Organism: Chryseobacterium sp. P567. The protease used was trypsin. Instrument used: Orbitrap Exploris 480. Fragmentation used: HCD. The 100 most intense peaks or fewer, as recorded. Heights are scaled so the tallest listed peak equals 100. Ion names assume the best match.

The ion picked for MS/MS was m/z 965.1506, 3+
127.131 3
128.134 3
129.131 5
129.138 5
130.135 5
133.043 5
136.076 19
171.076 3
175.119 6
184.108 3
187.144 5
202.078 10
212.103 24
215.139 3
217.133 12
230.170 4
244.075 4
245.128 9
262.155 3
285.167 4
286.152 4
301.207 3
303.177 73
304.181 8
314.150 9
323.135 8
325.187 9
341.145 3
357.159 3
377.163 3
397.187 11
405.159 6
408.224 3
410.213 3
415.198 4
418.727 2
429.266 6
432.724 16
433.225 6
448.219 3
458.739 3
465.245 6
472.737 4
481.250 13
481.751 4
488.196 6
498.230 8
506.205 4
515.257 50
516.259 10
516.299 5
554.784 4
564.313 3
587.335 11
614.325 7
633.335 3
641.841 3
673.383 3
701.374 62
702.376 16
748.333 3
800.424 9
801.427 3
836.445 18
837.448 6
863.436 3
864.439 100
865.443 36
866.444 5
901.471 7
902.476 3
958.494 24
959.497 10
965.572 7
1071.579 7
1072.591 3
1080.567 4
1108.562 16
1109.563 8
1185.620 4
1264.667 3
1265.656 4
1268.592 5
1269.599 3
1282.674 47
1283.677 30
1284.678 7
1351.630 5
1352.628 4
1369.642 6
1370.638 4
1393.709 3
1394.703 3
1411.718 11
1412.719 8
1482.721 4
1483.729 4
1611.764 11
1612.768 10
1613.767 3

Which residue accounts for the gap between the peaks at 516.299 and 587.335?
With a residue mass of 71.037, alanine (A) matches the gap of 71.036.

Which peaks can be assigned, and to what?
y(1) +R 175.12, y(2) +Q 303.18, y(4) +PD 515.26, y(5) +V 614.33, y(7) +VS 800.42, y(8) +T 901.47, y(9) +G 958.49, y(10) +L 1071.58, y(11) +N 1185.62, y(12) +P 1282.67, y(12)++ 641.84, y(13) +E 1411.72, b(1) +[TMT6plex]-A 301.21, b(2) +Q 429.27, b(3) +S 516.30, b(4) +A 587.34, b(5) +N 701.37, b(6) +Y 864.44, b(8) +PF 1108.56, b(9) +C[Carbamidomethyl] 1268.59, b(10) +T 1369.64, b(11) +I 1482.72, b(12) +E 1611.76, y(2)-H2O 285.17, y(2)-NH3 286.15, y(4)-NH3 498.23, y(12)-H2O 1264.67, y(12)-NH3 1265.66, y(13)-H2O 1393.71, b(10)-H2O 1351.63, a(5) 673.38, a(6) 836.45, a(8) 1080.57, int(PN-CO) 184.11, int(TI-CO) 187.14, int(PN) 212.10, int(TI) 215.14, int(PF-CO) 217.13, int(PF) 245.13, int(EPN-H2O) 323.14, int(PNL) 325.19, int(EPN) 341.15, int(PFC[Carbamidomethyl]) 405.16, int(PFC[Carbamidomethyl]T) 506.21, int(PFC[Carbamidomethyl]TIE) 748.33, immonium C(cam) 133.04, immonium Y 136.08, whole tag 230.17, reporter 127.13, reporter 128.13, reporter 129.13, reporter 129.14, reporter 130.14, y(2) 13C 304.18, y(4) 13C 516.26, b(5) 13C 702.38, y(7) 13C 801.43, a(6) 13C 837.45, b(6) 13C 865.44, b(6) 13C2 866.44, y(8) 13C 902.48, y(9) 13C 959.50, y(10) 13C 1072.59, b(8) 13C 1109.56, b(9) 13C 1269.60, y(12) 13C 1283.68, y(12) 13C2 1284.68, b(10)-H2O 13C 1352.63, b(10) 13C 1370.64, y(13)-H2O 13C 1394.70, y(13) 13C 1412.72, b(11) 13C 1483.73, b(12) 13C 1612.77, b(12) 13C2 1613.77

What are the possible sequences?
[TMT6plex]-AQSANYPFC[Carbamidomethyl]TIEPNLGTVSVPDQR
ID confidence: high

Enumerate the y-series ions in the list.
y1, y2, y4, y5, y7, y8, y9, y10, y11, y12 and y13.

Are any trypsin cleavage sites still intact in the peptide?
Missed cleavages: none.

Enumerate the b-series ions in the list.
b1, b2, b3, b4, b5, b6, b8, b9, b10, b11 and b12.